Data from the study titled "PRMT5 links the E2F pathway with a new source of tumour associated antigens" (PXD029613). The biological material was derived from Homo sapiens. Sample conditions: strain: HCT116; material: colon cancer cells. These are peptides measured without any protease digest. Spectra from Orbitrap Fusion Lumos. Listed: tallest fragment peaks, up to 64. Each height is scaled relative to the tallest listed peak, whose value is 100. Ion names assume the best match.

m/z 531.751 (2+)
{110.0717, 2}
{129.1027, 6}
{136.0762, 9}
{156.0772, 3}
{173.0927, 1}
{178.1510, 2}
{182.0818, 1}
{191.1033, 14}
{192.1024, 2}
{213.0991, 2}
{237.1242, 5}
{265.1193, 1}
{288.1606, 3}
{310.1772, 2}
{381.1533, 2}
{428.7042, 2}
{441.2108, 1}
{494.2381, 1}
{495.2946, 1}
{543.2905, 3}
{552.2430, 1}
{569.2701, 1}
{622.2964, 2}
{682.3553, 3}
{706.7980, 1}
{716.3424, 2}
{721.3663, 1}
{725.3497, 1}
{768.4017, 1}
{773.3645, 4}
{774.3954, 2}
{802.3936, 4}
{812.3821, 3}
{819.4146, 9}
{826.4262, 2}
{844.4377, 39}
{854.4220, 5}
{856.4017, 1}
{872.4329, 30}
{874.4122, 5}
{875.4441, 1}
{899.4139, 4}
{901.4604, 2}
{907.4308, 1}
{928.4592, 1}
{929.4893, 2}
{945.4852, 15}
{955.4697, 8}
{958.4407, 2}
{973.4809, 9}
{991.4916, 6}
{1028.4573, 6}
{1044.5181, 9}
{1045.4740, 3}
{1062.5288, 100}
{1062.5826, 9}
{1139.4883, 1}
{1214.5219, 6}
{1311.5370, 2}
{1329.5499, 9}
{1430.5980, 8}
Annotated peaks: imm. H (110.0717), y1 (156.0772), y2 (213.0991), b3 (381.1533), y4 (441.2108), b4 (494.2381), y5-NH3 (552.2430), y5 (569.2701), b5 (622.2964), y6 (682.3553), b6 (721.3663), y7-NH3 (802.3936), y7 (819.4146), b8 (907.4308)
Match: NEHLQVEGH, very likely
Molecular formula: C44H67N15O16
Calculated monoisotopic mass: 1061.4890 Da
Intensity explained: 9%
Backbone bonds with an ion: 7 of 8
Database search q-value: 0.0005
Species: Homo sapiens
Measured neutral mass: 1061.487 Da
Stretches of unproven order: N1-E2